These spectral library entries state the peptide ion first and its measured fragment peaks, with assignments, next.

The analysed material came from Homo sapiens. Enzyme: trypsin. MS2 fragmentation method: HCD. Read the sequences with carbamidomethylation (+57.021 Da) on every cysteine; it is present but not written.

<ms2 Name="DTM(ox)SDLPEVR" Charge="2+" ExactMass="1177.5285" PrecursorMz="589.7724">
<peak_mz>84.045 84.082 86.097 87.056 88.040 101.072 102.056 110.072 112.087 120.081 129.066 129.103 130.087 136.062 136.076 147.113 152.057 158.093 171.077 171.113 173.093 175.119 185.093 185.165 187.144 189.087 197.129 199.073 201.124 209.129 213.088 215.140 217.083 230.114 235.075 237.124 243.134 246.182 274.188 308.162 321.178 326.172 346.110 346.188 350.103 360.152 374.183 379.198 397.210 450.231 500.284 515.284 561.320 565.257 579.282 586.329 587.292 592.337 613.369 650.318 678.341 728.395 804.412 815.428</peak_mz>
<I>162 366 999 67 89 107 183 321 73 203 81 439 175 63 113 318 170 75 69 73 91 615 91 114 163 176 122 70 109 275 66 408 187 145 143 151 106 70 256 74 74 146 85 235 71 106 201 83 108 79 573 136 154 86 290 75 132 69 354 161 150 159 288 333</I>
<ann>"E-H2O immonium" "" "L/I immonium" "" "a1" "" "E immonium" "" "R-NH3 immonium" "" "" "" "" "" "" "" "" "y1-NH3" "" "" "" "y1" "" "" "" "a2" "" "b2-H2O" "" "" "" "" "b2" "" "" "" "" "" "y2" "" "" "int(DLP)" "b3-H2O" "" "int(M(ox)SD)" "" "" "" "" "" "y4" "" "" "" "" "" "" "" "y5" "" "" "y6" "" "y7"</ann>
</ms2>
Confidence in the match: 99%

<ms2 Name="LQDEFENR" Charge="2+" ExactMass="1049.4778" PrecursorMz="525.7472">
<peak_mz>84.045 84.082 86.097 87.056 88.040 101.072 102.056 110.072 120.082 129.066 129.103 130.087 131.118 136.076 146.093 147.113 152.057 157.134 169.134 172.072 175.120 197.129 201.125 212.103 213.301 215.140 217.138 225.124 239.114 240.098 241.094 242.151 245.134 289.163 301.926 317.219 354.141 376.196 385.193 399.209 406.232 418.204 418.268 460.198 477.276 491.227 508.247 516.271 516.766 532.312 565.275 566.264 605.337 659.331 679.361 694.322 772.338 793.429 805.386 807.417 809.343 836.425 920.375 937.408</peak_mz>
<I>207 93 999 57 70 164 54 42 77 93 143 94 226 74 30 150 29 43 155 45 133 52 29 42 43 44 131 102 47 80 32 101 38 91 30 47 54 61 28 35 30 39 51 84 29 39 40 119 75 70 92 84 32 123 76 91 31 71 127 47 314 28 72 41</I>
<ann>"E-H2O immonium" "" "L/I immonium" "N immonium" "D immonium" "Q immonium" "E immonium" "" "F immonium" "" "" "" "" "" "" "" "" "" "" "" "y1" "" "" "" "" "" "" "b2-NH3" "" "" "" "b2" "" "y2" "" "" "" "" "" "" "" "y3" "" "y7-H2O++" "" "" "" "" "" "" "y4" "" "" "" "" "y5" "" "" "" "" "y6" "" "y7-NH3" "y7"</ann>
</ms2>
Confidence in the match: 99%